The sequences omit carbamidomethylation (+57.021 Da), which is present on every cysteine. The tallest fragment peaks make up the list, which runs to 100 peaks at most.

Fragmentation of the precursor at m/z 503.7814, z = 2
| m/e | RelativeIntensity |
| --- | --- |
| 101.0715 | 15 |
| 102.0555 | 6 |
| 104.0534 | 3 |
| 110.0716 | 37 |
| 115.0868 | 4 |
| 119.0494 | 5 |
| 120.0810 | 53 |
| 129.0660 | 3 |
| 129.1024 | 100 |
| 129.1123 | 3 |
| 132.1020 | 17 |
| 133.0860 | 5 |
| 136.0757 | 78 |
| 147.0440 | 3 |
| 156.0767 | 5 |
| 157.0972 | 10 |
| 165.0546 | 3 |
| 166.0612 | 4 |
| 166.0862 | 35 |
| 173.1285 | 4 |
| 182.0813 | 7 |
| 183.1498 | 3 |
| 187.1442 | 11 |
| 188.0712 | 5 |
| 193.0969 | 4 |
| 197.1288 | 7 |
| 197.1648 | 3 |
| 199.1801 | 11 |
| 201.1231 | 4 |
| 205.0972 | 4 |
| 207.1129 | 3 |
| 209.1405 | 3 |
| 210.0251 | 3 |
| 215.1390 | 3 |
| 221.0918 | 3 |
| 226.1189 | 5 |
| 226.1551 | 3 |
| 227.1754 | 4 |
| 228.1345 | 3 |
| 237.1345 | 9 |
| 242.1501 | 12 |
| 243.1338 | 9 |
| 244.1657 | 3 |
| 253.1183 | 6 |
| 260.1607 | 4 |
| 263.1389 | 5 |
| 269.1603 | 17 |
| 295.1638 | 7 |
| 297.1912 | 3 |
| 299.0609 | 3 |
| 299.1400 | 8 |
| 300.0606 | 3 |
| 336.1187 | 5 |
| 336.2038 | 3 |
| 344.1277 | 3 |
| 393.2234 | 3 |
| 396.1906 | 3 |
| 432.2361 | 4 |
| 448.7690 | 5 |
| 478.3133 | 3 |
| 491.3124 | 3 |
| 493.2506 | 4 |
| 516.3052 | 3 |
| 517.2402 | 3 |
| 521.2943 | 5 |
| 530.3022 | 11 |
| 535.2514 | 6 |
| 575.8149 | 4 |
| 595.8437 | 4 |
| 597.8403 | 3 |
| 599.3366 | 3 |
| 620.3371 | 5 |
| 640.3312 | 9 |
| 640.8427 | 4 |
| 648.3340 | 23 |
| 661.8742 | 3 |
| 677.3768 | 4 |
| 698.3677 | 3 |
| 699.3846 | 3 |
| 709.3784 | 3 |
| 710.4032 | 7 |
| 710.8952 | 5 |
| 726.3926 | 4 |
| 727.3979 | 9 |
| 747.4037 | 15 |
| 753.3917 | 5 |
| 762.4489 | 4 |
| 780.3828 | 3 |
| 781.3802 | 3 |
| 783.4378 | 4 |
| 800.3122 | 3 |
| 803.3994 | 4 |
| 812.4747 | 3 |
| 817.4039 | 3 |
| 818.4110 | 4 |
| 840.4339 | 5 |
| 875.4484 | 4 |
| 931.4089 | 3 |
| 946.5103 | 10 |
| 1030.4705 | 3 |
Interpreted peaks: y1 +L at 132.1020, y2 +Q at 260.1607, b5 at 535.2514, b6 +I at 648.3340, b7 +V at 747.4037, y2-H2O at 242.1501, y2-NH3 at 243.1338, b5-H2O at 517.2402, a6 at 620.3371, immonium Q at 101.0715, immonium Y at 136.0757
Candidate: KGYADIVQL
Reliability: 0.70
Close rivals: KYPASTVQI [0.25]
More than one peptide fits the precursor and some of the fragments.

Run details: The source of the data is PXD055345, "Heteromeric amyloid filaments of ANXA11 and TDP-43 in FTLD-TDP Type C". Source organism: Homo sapiens. Proteolytic enzyme: chymotrypsin. Fragmentation: HCD; instrument: Q Exactive Plus.